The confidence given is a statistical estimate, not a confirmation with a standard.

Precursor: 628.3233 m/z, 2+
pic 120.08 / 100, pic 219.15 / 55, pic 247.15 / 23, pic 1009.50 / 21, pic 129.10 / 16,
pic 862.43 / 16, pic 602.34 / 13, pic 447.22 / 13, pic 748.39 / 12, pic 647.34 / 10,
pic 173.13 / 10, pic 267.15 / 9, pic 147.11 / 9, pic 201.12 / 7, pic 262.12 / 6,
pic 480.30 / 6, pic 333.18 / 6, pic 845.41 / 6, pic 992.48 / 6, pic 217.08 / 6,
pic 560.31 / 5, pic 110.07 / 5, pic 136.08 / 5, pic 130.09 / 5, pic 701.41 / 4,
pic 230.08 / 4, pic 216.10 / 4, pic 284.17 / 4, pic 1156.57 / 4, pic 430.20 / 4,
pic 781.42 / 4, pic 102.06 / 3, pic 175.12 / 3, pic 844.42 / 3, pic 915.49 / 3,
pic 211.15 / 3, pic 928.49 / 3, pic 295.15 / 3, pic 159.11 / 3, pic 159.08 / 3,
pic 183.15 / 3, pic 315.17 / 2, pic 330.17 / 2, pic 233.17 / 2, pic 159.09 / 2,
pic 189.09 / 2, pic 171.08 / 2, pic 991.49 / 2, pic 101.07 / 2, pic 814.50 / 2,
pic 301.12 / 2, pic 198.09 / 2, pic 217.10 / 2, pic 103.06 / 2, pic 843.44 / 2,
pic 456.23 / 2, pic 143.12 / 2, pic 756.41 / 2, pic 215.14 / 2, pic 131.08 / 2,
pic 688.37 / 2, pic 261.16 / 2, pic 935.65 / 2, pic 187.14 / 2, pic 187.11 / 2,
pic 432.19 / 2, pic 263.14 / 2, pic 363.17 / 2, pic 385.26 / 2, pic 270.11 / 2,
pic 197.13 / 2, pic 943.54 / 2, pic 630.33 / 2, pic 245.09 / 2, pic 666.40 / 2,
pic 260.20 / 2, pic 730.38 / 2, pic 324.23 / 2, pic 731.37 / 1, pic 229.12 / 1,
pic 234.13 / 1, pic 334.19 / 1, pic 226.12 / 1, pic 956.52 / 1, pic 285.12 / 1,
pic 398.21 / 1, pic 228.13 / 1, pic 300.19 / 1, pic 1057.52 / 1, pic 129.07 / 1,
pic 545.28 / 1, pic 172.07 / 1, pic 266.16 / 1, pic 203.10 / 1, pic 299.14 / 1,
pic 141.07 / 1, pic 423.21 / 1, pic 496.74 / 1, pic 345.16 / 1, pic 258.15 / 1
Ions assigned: 120.08: imm(F); 219.15: a2; 247.15: b2; 1009.50: y9; 129.10: y1-H2O; 862.43: y8; 447.22: y4; 748.39: y7; 647.34: y6; 267.15: int(FF-CO); 147.11: y1; 262.12: int(FN); 333.18: y3; 845.41: y8-NH3; 992.48: y9-NH3; 560.31: y5; 130.09: y1-NH3; 216.10: int(NT); 1156.57: y10; 430.20: y4-NH3; 102.06: imm(E); 844.42: y8-H2O; 295.15: int(FF); 315.17: y3-H2O; 189.09: int(TS); 171.08: int(TS-H2O); 991.49: y9-H2O; 301.12: int(NGE); 198.09: int(NT-H2O); 363.17: int(FNT); 730.38: y7-H2O; 731.37: y7-NH3; 234.13: int(FN-CO); 228.13: int(IN); 172.07: int(NG); 496.74: y9-NH3²⁺; 345.16: int(FNT-H2O); 258.15: y2-H2O
Sequence: VFFNTSINGEK, 99%
Chemical formula: C57H86N14O18
Calculated mass: 1254.6245 Da
Precursor error: +6.0 ppm
Matched intensity: 69%
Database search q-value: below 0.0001
Source protein: Peptidyl-prolyl cis-trans isomerase (CPR3, Q5ALM6)
Organism: Candida albicans
Precursor neutral mass: 1254.632 Da
Residues whose order the peaks leave open: G9-E10
Probable second peptide in the scan: SLVLSPQNIER [z=2] - 175.12: y1; 201.12: b2; 300.19: b3; 756.41: y6; 843.44: y7; 956.52: y8

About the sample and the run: Organism(s): Candida albicans. Cleavage enzyme: trypsin. Tandem mass spectra were obtained on LTQ Orbitrap Elite by means of HCD fragmentation.